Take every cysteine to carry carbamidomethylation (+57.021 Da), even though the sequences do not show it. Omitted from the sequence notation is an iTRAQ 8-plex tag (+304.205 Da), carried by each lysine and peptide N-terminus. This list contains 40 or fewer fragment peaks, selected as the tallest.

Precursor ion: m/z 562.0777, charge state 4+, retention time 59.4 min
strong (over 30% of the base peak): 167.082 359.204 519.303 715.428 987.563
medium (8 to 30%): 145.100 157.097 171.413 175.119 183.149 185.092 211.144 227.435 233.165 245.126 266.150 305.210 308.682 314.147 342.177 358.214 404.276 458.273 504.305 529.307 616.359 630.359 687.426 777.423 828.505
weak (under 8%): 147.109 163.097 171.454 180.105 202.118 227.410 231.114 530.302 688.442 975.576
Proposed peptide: VDPVLFPSVPLFTAVPSR - confident, 99%
Modified residues: only the fixed ones | Molecular formula: C100[13C]7H169N24[15N]O27 | Monoisotopic mass: 2244.2825 Da | Error: -0.4 ppm | Explained intensity: 81% | Backbone bonds with an ion: 13 of 17 | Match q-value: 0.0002 | Observed mass: 2244.282 Da | Order taken from the database: P7-V9, P10-L11, P16-S17
Annotated peaks:
b2 519.303
y9 987.563
PS-H2O internal 167.082
y3 359.204
b4 715.428
PS internal 185.092
PL-CO internal 183.149
y5 529.307
y7 777.423
b1 404.276
PL internal 211.144
b3 616.359
y6 630.359
y3-NH3 342.177
y4 458.273
b5 828.505
y1 175.119
LFP internal 358.214
PS-CO internal 157.097
y2-NH3 245.126
cleaved tag 305.210
y3^2 180.105
b6 975.576

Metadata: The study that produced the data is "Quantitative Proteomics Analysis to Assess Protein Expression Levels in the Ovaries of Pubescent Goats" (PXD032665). The sample was taken from Capra hircus. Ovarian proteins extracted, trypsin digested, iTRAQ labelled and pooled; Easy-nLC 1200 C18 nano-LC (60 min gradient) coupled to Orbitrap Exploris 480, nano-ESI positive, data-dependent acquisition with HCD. Digest: trypsin.